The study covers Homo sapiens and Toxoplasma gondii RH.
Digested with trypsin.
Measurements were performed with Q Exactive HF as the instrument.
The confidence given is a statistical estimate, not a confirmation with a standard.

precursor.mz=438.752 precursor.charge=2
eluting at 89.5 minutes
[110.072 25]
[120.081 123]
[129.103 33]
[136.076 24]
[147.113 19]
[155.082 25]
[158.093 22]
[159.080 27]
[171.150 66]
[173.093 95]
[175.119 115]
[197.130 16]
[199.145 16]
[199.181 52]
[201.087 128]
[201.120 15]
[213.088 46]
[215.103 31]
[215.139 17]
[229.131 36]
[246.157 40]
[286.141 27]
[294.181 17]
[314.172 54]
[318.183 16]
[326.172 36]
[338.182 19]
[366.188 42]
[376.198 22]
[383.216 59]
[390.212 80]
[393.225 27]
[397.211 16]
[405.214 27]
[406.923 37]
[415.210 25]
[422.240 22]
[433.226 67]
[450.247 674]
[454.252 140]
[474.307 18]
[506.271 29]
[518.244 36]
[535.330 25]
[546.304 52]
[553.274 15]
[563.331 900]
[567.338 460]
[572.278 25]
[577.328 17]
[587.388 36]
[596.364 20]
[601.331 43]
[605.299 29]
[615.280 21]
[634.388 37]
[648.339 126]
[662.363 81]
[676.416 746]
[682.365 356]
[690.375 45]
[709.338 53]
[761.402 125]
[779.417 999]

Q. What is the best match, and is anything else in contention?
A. AEILGFAR
Confidence: 99%

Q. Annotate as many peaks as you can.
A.
* 175.12 = y1
* 246.16 = y2
* 393.23 = y3
* 450.25 = y4
* 563.33 = y5
* 676.42 = y6
* 201.09 = b2
* 314.17 = b3
* 158.09 = y1-NH3
* 229.13 = y2-NH3
* 376.20 = y3-NH3
* 546.30 = y5-NH3
* 173.09 = a2
* 318.18 = internal LGF
* 120.08 = Imm-F
Probable co-eluting peptide: VVDAFPDLAHAR (3+), giving b2 199.15, y3 383.22, y4 454.25, y5 567.34, y6 682.37, y7 779.42